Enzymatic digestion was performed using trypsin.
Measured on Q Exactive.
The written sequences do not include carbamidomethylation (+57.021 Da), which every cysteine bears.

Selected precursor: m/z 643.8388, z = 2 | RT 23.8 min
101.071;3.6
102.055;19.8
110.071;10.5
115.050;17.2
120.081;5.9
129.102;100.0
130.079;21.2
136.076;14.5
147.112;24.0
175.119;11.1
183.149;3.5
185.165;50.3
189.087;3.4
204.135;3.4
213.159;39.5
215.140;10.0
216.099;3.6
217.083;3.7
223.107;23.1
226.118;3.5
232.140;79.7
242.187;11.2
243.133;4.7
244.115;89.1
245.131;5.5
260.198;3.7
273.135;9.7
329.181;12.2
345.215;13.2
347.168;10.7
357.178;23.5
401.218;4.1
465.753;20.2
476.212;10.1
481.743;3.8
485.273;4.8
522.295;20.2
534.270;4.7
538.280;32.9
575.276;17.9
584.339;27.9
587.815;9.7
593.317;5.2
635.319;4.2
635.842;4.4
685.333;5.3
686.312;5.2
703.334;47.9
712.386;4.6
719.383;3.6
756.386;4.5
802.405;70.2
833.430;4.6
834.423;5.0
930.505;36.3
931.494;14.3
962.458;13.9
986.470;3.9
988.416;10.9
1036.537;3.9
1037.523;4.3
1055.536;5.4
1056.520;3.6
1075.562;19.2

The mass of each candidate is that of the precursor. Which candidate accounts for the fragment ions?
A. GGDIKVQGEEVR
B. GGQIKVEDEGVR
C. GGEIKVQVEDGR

GGEIKVQVEDGR, labeled C. Totals of matched b and y ions: 2 for A, 5 for B and 15 for C.

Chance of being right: 0.99
Fragment annotation: 101.071 imm. Q | 102.055 imm. E | 115.050 b(2) | 175.119 y(1) | 215.140 int EI-CO | 216.099 a(3) | 232.140 y(2) | 242.187 int IK | 243.133 int EI | 329.181 a(4) | 347.168 y(3) | 357.178 b(4) | 465.753 y(8)(2+) | 476.212 y(4) | 485.273 b(5) | 522.295 y(9)(2+) | 575.276 y(5) | 584.339 b(6) | 635.319 p-NH3(2+) | 685.333 y(6)-H2O | 686.312 y(6)-NH3 | 703.334 y(6) | 802.405 y(7) | 930.505 y(8) | 1037.523 b(10)-H2O | 1055.536 b(10)